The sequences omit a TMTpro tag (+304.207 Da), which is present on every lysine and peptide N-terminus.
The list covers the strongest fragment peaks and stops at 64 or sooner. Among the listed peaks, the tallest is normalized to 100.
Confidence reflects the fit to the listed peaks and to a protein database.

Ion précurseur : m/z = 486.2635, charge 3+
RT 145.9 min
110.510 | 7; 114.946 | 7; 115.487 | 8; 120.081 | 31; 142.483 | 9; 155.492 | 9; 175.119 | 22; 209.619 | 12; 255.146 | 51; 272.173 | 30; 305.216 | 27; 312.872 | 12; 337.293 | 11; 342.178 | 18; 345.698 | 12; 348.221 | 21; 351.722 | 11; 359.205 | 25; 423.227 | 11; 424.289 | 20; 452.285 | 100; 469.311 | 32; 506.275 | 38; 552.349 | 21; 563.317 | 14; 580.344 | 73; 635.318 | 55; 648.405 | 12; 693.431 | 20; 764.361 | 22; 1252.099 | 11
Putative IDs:
1. FQLEEFSPR - 0.99
Modifications: only the fixed ones | Molecular formula: C61[13C]7H102N14[15N]2O19 | Precursor mass error: +0.3 ppm | Explained intensity: 75% | Bond coverage: 8 of 8 | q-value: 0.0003 | Organism: Mus musculus | Precursor neutral mass: 1455.769 Da | Order not shown by the fragments: none
Peak identities:
110.510 | 7 = ?; 114.946 | 7 = ?; 115.487 | 8 = ?; 120.081 | 31 = immonium F; 142.483 | 9 = ?; 155.492 | 9 = ?; 175.119 | 22 = y1; 209.619 | 12 = ?; 255.146 | 51 = y2-NH3; 272.173 | 30 = y2; 305.216 | 27 = intact tag; 312.872 | 12 = ?; 337.293 | 11 = ?; 342.178 | 18 = y3-NH3; 345.698 | 12 = ?; 348.221 | 21 = ?; 351.722 | 11 = ?; 359.205 | 25 = y3; 423.227 | 11 = ?; 424.289 | 20 = a1; 452.285 | 100 = b1; 469.311 | 32 = ?; 506.275 | 38 = y4; 552.349 | 21 = a2; 563.317 | 14 = b2-NH3; 580.344 | 73 = b2; 635.318 | 55 = y5; 648.405 | 12 = ?; 693.431 | 20 = b3; 764.361 | 22 = y6; 1252.099 | 11 = ?

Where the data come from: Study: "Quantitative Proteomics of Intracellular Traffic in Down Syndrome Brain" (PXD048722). Sample from Mus musculus. The study asks whether chronic fluoxetine treatment in young adulthood changes the synaptic proteome of the cerebral cortex in the Ts65Dn Down syndrome mouse model compared with euploid littermates. Male trisomic and euploid mice received fluoxetine or water from 28 to 88 days of age (4 per group), and synaptic fractions were compared by multiplexed quantitative proteomics. Sample details: strain: Ts65Dn x B6C3F1 offspring; material: cerebral cortex synaptic fraction; extract: Triton-insoluble synaptic fraction. The enzyme used for digestion was trypsin. Tandem mass spectra were obtained on Orbitrap Fusion.